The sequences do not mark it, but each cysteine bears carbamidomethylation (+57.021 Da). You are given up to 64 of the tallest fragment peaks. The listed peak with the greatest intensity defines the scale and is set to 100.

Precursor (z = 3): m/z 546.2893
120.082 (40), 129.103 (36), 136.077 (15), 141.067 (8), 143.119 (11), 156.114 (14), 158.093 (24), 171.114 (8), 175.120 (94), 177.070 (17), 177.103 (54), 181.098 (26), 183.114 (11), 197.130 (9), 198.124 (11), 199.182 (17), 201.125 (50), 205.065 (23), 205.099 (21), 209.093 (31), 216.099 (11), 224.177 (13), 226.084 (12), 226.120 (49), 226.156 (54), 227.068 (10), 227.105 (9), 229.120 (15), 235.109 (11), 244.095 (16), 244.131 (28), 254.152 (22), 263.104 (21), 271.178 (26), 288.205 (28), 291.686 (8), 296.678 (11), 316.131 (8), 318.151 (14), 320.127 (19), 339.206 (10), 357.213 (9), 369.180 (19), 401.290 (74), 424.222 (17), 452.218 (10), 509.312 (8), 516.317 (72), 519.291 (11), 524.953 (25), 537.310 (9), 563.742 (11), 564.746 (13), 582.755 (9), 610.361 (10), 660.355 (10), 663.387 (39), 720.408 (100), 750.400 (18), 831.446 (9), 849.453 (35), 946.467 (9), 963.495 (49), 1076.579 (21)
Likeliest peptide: M(ox)GLDKINEGFDLLR
Conf.: 0.99
Other candidates: none
Molecular formula: C71H117N19O23S; Monoisotopic mass: 1635.8290 Da; Mass error: +10.4 ppm; Backbone bonds with an ion: 11 of 13; Precursor neutral mass: 1635.846 Da; Residues the ladder does not order: M1-G2, D4-K5
Annotation:
y1	175.120
y2	288.205
y3	401.290
y4	516.317
y5	663.387
y6	720.408
y7	849.453
y8	963.495
y9	1076.579
y11²⁺	660.355
b2	205.065
b3	318.151
y1-NH3	158.093
y2-NH3	271.178
y7-H2O	831.446
y8-NH3	946.467
b2-CH4SO	141.067
b3-CH4SO	254.152
b4-CH4SO	369.180
b6-CH4SO	610.361
a2	177.070
precursor-CH4SO³⁺	524.953
internal GL-CO	143.119
internal GL	171.114
internal GF-CO	177.103
internal LD-CO	201.125
internal GF	205.099
internal NE-CO	216.099
internal NE-H2O	226.084
internal LD	229.120
internal FD-CO	235.109
internal NE	244.095
internal DK	244.131
internal FD	263.104
internal GFD	320.127
internal LDK	357.213
immonium F	120.082

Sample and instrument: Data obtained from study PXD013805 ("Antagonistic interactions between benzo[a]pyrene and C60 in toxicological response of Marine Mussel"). Sample origin: Mytilus galloprovincialis. Sample conditions: material: digestive gland. The protease used was trypsin. Run on LTQ Orbitrap Velos.